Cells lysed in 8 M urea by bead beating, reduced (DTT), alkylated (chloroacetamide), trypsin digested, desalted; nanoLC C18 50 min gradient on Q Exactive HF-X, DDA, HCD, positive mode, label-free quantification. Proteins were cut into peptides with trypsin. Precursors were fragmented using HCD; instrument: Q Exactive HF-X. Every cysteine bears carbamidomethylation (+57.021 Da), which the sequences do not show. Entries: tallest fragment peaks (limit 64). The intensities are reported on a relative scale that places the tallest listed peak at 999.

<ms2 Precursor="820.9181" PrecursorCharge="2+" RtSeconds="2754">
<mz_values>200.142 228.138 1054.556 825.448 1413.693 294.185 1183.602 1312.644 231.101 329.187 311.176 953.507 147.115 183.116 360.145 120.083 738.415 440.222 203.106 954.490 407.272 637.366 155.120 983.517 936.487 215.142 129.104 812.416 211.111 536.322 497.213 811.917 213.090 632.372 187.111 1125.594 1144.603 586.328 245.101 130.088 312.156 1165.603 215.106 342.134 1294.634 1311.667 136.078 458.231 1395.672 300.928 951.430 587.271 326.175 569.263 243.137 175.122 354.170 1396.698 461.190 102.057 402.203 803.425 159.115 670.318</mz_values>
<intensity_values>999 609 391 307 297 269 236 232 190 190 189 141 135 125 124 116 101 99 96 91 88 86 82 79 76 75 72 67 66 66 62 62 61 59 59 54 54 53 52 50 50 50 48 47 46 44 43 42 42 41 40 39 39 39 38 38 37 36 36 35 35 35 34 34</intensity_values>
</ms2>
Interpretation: NLTEETQSTTEIFK
ID confidence: secure, 99%
Also possible: none found
PTMs: none
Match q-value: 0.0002
Precursor neutral mass: 1639.822 Da
Stretches of unproven order: N1-L2
Ion assignments:
102.06	imm(E)
120.08	imm(F)
129.10	y1-H2O
130.09	y1-NH3
147.12	y1
200.14	a2
203.11	internal-TT
211.11	b2-NH3
213.09	internal-TE-H2O
215.14	internal-LT
228.14	b2
231.10	internal-TE
243.14	internal-EI
294.19	y2
311.18	b3-H2O
329.19	b3
342.13	internal-TEE-H2O
360.15	internal-TEE
407.27	y3
440.22	b4-H2O
458.23	b4
536.32	y4
569.26	b5-H2O
587.27	b5
637.37	y5
670.32	b6-H2O
738.42	y6
811.92	parent-H2O^2
812.42	parent-H2O^2+i
825.45	y7
936.49	y8-NH3
953.51	y8
1054.56	y9
1183.60	y10
1294.63	y11-H2O
1312.64	y11
1395.67	y12-H2O
1413.69	y12